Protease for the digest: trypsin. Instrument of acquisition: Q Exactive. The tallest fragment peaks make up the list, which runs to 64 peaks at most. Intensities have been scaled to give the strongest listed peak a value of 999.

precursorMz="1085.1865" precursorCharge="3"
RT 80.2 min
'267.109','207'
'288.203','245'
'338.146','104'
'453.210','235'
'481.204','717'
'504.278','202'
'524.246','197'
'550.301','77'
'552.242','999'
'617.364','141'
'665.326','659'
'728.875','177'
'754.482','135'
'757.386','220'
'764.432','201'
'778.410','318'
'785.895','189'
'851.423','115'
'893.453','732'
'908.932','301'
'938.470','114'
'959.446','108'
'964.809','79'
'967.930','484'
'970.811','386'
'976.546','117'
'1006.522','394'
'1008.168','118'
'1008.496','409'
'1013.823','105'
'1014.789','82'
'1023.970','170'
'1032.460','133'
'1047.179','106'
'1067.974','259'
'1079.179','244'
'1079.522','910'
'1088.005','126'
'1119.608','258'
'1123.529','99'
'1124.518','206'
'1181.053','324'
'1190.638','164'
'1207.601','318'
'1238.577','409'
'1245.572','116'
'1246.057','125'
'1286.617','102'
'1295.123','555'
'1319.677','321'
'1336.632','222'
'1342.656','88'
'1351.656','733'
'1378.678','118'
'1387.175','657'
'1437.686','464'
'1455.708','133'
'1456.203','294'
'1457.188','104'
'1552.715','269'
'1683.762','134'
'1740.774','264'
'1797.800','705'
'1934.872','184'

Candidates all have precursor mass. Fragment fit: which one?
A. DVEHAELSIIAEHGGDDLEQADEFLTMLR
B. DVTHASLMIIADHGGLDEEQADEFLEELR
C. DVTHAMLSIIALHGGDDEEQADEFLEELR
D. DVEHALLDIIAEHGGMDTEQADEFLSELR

Choose D, DVEHALLDIIAEHGGMDTEQADEFLSELR. Looking at matched b and y ions, we get 6 for A, 5 for B, 5 for C and 42 for D.

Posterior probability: 99%
Labelled peaks: 267.109 internal EH, 288.203 y2, 338.146 internal EHA, 453.210 a4, 481.204 b4, 504.278 y4, 524.246 a5, 552.242 b5, 617.364 y5, 665.326 b6, 728.875 b13^2+, 757.386 b14^2+, 764.432 y6, 778.410 b7, 785.895 b15^2+, 851.423 b16^2+, 908.932 b17^2+, 959.446 b18^2+, 967.930 y17^2+, 970.811 y26^3+, 1006.522 b9, 1008.496 y8, 1013.823 y27^3+, 1023.970 b19^2+, 1032.460 y18^2+, 1067.974 y19^2+, 1079.179 precursor-H2O^3+, 1079.522 y9, 1088.005 b20^2+, 1119.608 b10, 1123.529 b21^2+, 1124.518 y20^2+, 1181.053 b22^2+, 1190.638 b11, 1207.601 y10, 1238.577 y22^2+, 1245.572 b23^2+, 1246.057 b23^2+ isotope, 1286.617 y23-NH3^2+, 1295.123 y23^2+, 1319.677 b12, 1336.632 y11, 1342.656 y24-H2O^2+, 1351.656 y24^2+, 1378.678 y25-NH3^2+, 1387.175 y25^2+, 1437.686 y12, 1455.708 y26^2+, 1456.203 y26^2+ isotope, 1552.715 y13, 1683.762 y14, 1740.774 y15, 1797.800 y16, 1934.872 y17